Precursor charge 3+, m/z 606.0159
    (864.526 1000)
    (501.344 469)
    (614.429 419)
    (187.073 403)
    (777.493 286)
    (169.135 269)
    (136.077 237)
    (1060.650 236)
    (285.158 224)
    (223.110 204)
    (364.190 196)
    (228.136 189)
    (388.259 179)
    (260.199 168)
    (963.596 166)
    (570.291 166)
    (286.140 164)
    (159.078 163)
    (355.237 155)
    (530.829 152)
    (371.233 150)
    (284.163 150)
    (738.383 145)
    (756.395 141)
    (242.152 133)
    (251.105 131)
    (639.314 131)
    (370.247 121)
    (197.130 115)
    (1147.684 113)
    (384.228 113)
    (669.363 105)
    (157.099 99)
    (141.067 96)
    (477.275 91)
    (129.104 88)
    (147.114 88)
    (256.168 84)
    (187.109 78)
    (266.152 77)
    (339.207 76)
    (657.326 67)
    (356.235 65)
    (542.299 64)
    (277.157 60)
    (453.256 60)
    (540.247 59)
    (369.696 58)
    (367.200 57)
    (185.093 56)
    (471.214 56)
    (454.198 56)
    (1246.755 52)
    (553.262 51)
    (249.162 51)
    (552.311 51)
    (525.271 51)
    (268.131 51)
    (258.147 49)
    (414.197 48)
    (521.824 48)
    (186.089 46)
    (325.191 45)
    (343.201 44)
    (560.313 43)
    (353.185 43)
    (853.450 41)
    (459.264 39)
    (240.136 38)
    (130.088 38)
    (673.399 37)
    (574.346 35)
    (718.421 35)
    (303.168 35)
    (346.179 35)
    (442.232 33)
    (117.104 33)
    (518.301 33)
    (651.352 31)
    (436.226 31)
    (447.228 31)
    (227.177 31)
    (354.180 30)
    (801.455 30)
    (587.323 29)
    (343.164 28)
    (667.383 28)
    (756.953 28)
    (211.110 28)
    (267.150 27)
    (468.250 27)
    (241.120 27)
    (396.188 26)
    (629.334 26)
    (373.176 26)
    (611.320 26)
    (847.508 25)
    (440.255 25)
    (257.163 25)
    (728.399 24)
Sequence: GEVQGVVSPVSYLLQLK (very high)
Elemental formula: C83H138N20O25
Calculated monoisotopic mass: 1815.0142 Da
Mass error: +6.4 ppm
Bonds covered: 13 of 16
Source protein: Disintegrin and metalloproteinase domain-containing protein 30 (ADAM30, Q9UKF2)
Location: 53-69
Species: Homo sapiens
Neutral mass: 1815.026 Da
Fragment ions: 129.10 [y1-18]; 130.09 [y1-17]; 136.08 [immonium Y]; 147.11 [y1]; 157.10 [internal-GV]; 159.08 [a2]; 169.14 [internal-PV-28]; 185.09 [internal-SP]; 186.09 [internal-QG]; 187.07 [b2]; 187.11 [internal-VS]; 197.13 [internal-PV]; 223.11 [internal-SY-28]; 227.18 [internal-LL]; 228.14 [internal-VQ]; 242.15 [internal-LQ]; 249.16 [internal-YL-28]; 251.11 [internal-SY]; 256.17 [internal-GVV]; 258.15 [a3]; 260.20 [y2]; 266.15 [internal-VSP-18]; 268.13 [b3-18]; 277.16 [internal-YL]; 284.16 [internal-VSP]; 285.16 [internal-VQG]; 286.14 [b3]; 343.20 [internal-GVVS]; 346.18 [internal-SYL-18]; 355.24 [internal-LLQ]; 364.19 [internal-SYL]; 370.25 [y3-18]; 371.23 [y3-17]; 384.23 [internal-VQGV]; 388.26 [y3]; 396.19 [b4-18]; 447.23 [internal-PVSY]; 454.20 [b5-17]; 477.28 [internal-SYLL]; 501.34 [y4]; 518.30 [internal-YLLQ]; 521.82 [y9-18^2]; 530.83 [y9^2]; 542.30 [a6]; 553.26 [b6-17]; 560.31 [internal-PVSYL]; 570.29 [b6]; 574.35 [y10^2]; 614.43 [y5]; 651.35 [b7-18]; 669.36 [b7]; 673.40 [internal-PVSYLL]; 728.40 [a8]; 738.38 [b8-18]; 756.40 [b8]; 756.95 [y14-18^2]; 777.49 [y6]; 847.51 [y7-17]; 853.45 [b9]; 864.53 [y7]; 963.60 [y8]; 1060.65 [y9]; 1147.68 [y10]; 1246.76 [y11]

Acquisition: The sample analysed here came from Homo sapiens. The protease used was trypsin. The technique used to fragment the peptides was HCD.